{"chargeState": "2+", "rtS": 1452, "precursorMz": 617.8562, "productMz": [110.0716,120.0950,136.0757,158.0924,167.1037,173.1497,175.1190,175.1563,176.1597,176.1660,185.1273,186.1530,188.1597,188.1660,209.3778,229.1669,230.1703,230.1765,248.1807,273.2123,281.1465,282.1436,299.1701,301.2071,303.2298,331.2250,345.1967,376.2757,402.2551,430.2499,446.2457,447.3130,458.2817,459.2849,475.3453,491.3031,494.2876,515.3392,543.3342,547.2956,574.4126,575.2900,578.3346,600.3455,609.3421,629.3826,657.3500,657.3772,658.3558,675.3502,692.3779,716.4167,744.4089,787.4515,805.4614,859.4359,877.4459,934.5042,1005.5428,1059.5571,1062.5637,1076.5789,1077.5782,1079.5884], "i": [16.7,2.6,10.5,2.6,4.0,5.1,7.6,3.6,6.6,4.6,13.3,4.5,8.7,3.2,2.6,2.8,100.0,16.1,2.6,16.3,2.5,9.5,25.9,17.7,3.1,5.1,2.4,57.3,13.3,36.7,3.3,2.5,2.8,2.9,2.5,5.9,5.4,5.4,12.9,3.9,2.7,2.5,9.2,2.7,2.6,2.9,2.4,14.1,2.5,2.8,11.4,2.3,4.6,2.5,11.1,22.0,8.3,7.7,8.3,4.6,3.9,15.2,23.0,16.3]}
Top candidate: (+229.16)-AELNSDK(+229.16), 0.99
Monoisotopic mass: 1233.6971 Da; Mass error: +0.6 ppm; Bonds covered: 6 of 6; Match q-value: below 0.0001; From protein: AP-1 complex subunit beta-1 (AP1B1, Q10567); Observed mass: 1233.698 Da; Order taken from the database: none
Fragment annotation: 376.2757 (y1), 491.3031 (y2), 578.3346 (y3), 692.3779 (y4), 805.4614 (y5), 934.5042 (y6), 301.2071 (b1), 430.2499 (b2), 543.3342 (b3), 657.3772 (b4), 744.4089 (b5), 859.4359 (b6), 675.3502 (y4-NH3), 787.4515 (y5-H2O), 273.2123 (a1), 402.2551 (a2), 515.3392 (a3), 629.3826 (a4), 716.4167 (a5), 609.3421 (parent-NH3 2+), 230.1703 (tag ion)

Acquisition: The material is from Homo sapiens. Sample conditions: run type: fraction series; material: cells; fraction: 2. The digest was prepared with trypsin. Setup: Q Exactive HF, HCD.